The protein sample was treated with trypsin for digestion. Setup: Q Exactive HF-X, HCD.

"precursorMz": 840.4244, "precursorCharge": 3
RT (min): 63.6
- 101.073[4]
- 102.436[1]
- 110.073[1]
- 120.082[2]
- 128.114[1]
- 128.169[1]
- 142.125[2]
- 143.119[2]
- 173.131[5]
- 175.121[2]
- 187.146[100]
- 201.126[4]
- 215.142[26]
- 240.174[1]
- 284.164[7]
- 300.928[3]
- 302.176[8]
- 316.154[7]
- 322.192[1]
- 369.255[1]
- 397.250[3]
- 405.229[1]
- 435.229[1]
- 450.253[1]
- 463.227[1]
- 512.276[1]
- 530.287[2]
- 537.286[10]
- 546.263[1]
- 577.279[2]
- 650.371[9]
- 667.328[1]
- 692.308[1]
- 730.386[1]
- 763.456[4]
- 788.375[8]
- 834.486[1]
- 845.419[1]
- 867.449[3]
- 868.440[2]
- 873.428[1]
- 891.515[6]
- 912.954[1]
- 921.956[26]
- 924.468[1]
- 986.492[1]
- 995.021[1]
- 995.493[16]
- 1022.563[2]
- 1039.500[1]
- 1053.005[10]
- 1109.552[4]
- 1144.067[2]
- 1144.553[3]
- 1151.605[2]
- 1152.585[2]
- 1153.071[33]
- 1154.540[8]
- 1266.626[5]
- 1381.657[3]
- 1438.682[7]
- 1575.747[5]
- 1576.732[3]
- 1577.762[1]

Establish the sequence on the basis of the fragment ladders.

Charge 3+ and m/z 840.4244 put the neutral mass of the precursor at 2518.251 Da.

y ladder, read from the C-terminal end, beginning with water plus a proton (19.018):
y1 175.121: +156.103 = R
y2 322.192: +147.071 = F
y3 450.253: +128.061 = Q
y4 537.286: +87.033 = S
y5 650.371: +113.085 = L/I
y6 763.456: +113.085 = L/I
y7 834.486: +71.030 = A
y8 891.515: +57.029 = G
y9 1022.563: +131.048 = M
y10 1151.605: +129.042 = E
y11 1266.626: +115.021 = D
y12 1381.657: +115.031 = a mass that would fit D
y13 1438.682: +57.025 = G
y14 1575.747: +137.065 = H
Gap from the last y ion to MH+: 943.51 = a stretch of undetermined residues

b series | from N-terminus | start H+ (1.007):
b2 215.142: +214.135 = tentatively L/I + T, order unknown
b3 302.176: +87.034 = S
b5 530.287: +228.111 = tentatively D + L/I, or E + V, or M + P, order unknown

The complement of y 1575.747 lies 414.23 from b 530.287: a stretch of undetermined residues

Combined: (214.135 Da)S(228.111 Da)(414.23 Da)HG(115.031 Da)DEMGALLSQFR. These steps give only the mass of each gap. Leu and Ile weigh the same, so both are written L.

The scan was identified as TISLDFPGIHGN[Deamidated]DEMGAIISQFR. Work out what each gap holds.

214.135 = TI (calculated 214.132)
228.111 = LD (calculated 228.111)
414.23 = FPGI (calculated 414.227)
115.031 = N[Deamidated] (calculated 115.027)
Total: 2518.216 Da calculated, 2518.251 Da from the precursor.

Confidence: firm
Interpreted peaks: 175.121 = y1, 322.192 = y2, 450.253 = y3, 537.286 = y4, 650.371 = y5, 763.456 = y6, 834.486 = y7, 891.515 = y8, 1022.563 = y9, 1151.605 = y10, 1266.626 = y11, 1381.657 = y12, 1438.682 = y13, 1575.747 = y14, 788.375 = y14^2, 873.428 = y16^2, 921.956 = y17^2, 995.493 = y18^2, 1053.005 = y19^2, 1109.552 = y20^2, 1153.071 = y21^2, 215.142 = b2, 302.176 = b3, 530.287 = b5, 912.954 = y17-H2O^2, 986.492 = y18-H2O^2, 1144.067 = y21-H2O^2, 1144.553 = y21-NH3^2, 284.164 = b3-H2O, 397.250 = b4-H2O, 512.276 = b5-H2O, 187.146 = a2, 173.131 = internal IS-CO, 201.126 = internal IS, 316.154 = internal SLD, 405.229 = internal PGIH, 463.227 = internal SLDF, 577.279 = internal PGIHGN[Deamidated], 101.073 = imm(Q), 110.073 = imm(H), 120.082 = imm(F)